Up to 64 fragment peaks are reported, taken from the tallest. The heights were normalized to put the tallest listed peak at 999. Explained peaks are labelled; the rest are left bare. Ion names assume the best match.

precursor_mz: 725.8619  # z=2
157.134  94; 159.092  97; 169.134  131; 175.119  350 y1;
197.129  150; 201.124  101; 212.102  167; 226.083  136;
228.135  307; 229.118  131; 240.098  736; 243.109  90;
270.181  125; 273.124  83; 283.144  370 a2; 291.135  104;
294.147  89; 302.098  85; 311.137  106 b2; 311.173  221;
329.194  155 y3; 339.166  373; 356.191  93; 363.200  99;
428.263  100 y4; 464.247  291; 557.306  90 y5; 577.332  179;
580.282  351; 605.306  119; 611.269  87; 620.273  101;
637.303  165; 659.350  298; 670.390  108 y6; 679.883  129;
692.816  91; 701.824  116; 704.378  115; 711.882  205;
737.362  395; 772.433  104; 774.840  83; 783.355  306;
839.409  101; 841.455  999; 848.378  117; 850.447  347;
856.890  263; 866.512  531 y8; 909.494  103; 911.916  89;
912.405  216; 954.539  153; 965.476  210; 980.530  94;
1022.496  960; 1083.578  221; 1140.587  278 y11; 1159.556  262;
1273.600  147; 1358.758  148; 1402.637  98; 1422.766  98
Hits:
1) YFGGC(+57.02)PVIEVPGR | 99%
Error: +1.2 ppm; Share of listed intensity explained: 16%; Backbone bonds with an ion: 7 of 12; From protein: RNA helicase (100101216, A5JPM0); Position in protein: 546-558; Taxon: Bombyx mori; Precursor neutral mass: 1449.709 Da

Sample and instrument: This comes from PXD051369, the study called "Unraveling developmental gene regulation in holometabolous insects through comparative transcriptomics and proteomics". The material is from Bombyx mori. Recorded for this sample: material: whole animal; time: egg, freshly laid (white); stage: egg. Proteolytic enzyme: trypsin. MS/MS on Orbitrap Exploris 480, fragmentation by HCD.